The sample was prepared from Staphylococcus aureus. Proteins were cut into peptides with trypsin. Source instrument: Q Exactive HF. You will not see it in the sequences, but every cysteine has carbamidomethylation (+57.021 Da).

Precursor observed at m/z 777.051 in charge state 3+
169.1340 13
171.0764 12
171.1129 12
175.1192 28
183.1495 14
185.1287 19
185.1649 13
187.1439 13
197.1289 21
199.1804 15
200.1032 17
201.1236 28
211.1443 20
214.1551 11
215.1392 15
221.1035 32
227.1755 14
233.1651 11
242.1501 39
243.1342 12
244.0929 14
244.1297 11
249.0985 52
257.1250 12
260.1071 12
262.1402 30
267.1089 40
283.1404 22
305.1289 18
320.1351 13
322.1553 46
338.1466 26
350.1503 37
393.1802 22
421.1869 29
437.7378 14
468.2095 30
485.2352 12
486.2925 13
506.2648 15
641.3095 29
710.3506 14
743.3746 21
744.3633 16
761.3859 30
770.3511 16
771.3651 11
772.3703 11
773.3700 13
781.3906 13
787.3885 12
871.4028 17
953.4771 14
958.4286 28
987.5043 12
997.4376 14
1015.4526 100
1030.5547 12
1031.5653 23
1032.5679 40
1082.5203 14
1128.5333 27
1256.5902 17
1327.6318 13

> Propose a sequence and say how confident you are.
QLQDYLLQAGALGSTEFTSMR
Probability: 0.99

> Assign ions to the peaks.
1015.4526 is y9+ | 242.1501 is b2+ | 468.2095 is b4-NH3+ | 761.3859 is b6+ | 641.3095 is y5+ | 175.1192 is y1+ | 958.4286 is y8+ | 1128.5333 is y10+ | 743.3746 is b6-H2O+ | 1256.5902 is y12+ | 871.4028 is y7+ | 200.1032 is internal AGA | 770.3511 is y6+ | 744.3633 is b6-NH3+ | 997.4376 is y9-H2O+ | 1327.6318 is y13+ | 257.1250 is internal QAG | 485.2352 is b4+ | 214.1551 is a2+

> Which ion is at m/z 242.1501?
It is b2+ at m/z 242.1501: the first 2 residues (QL), charge 1+.

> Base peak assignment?
m/z 1015.4526: y9+, the last 9 residues (GSTEFTSMR), charge 1+.

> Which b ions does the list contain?
b2, b4 and b6.

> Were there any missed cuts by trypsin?
There are none.